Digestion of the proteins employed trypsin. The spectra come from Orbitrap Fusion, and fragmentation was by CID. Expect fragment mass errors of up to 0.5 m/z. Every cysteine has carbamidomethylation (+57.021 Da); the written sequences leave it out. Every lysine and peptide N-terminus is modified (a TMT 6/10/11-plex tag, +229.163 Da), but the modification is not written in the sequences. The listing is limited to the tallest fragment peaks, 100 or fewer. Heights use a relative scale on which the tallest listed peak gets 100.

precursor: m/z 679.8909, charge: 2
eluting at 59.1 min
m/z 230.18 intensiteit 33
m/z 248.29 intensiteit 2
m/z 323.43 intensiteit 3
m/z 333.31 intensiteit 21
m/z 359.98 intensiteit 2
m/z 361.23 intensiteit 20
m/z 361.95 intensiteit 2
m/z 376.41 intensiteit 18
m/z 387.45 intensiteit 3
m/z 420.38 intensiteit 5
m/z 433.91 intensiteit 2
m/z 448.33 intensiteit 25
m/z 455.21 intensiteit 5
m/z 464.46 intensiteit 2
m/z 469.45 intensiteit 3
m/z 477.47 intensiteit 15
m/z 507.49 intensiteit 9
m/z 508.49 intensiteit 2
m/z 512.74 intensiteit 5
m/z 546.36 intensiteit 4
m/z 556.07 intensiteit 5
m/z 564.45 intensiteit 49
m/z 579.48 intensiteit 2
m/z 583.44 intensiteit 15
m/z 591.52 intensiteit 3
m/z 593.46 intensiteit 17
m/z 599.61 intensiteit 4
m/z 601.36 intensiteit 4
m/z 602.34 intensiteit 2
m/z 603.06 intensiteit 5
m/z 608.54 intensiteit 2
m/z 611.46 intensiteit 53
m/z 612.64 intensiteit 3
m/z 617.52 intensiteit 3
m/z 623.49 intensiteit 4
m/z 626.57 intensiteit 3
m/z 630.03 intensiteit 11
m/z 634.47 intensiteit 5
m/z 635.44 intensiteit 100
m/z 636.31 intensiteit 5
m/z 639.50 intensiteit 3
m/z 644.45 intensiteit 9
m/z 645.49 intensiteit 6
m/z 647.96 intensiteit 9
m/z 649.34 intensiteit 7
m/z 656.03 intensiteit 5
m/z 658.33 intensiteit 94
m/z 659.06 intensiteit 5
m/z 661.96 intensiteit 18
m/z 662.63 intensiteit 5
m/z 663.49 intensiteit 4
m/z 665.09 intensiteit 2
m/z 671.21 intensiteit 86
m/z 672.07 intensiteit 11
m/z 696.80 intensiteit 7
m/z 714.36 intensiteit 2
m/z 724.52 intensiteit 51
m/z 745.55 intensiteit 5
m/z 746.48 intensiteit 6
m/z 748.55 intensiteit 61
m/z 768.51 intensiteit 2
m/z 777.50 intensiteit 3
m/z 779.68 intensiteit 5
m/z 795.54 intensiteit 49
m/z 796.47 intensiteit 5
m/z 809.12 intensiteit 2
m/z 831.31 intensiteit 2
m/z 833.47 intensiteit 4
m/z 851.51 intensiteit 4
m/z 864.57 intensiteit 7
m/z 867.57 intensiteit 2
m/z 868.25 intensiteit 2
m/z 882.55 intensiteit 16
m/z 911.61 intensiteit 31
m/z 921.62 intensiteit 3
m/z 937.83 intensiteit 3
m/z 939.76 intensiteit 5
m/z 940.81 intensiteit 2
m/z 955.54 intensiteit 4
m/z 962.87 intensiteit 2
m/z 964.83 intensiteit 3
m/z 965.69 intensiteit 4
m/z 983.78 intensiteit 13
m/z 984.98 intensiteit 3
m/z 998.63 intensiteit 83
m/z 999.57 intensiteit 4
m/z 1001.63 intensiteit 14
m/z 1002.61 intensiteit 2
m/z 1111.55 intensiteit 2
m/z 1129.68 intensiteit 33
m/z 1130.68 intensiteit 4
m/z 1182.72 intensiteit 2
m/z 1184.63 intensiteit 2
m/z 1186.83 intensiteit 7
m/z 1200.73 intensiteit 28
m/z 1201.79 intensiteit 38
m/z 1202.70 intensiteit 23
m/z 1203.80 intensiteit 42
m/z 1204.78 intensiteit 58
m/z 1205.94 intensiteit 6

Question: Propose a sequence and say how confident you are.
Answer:
* MSYIASTK [99%]

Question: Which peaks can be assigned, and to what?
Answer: 333.31 a1; 361.23 b1; 376.41 y1; 420.38 a2; 448.33 b2; 477.47 y2; 564.45 y3; 583.44 a3; 593.46 b3-18; 611.46 b3; 612.64 b3 isotope; 617.52 y4-18; 635.44 y4; 636.31 y4 isotope; 671.21 prec-18^2; 724.52 b4; 748.55 y5; 777.50 b5-18; 795.54 b5; 796.47 b5 isotope; 864.57 b6-18; 882.55 b6; 911.61 y6; 983.78 b7; 984.98 b7 isotope; 998.63 y7; 999.57 y7 isotope

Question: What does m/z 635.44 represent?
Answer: m/z 635.44 represents y4, namely the last 4 residues (ASTK), charge 1+.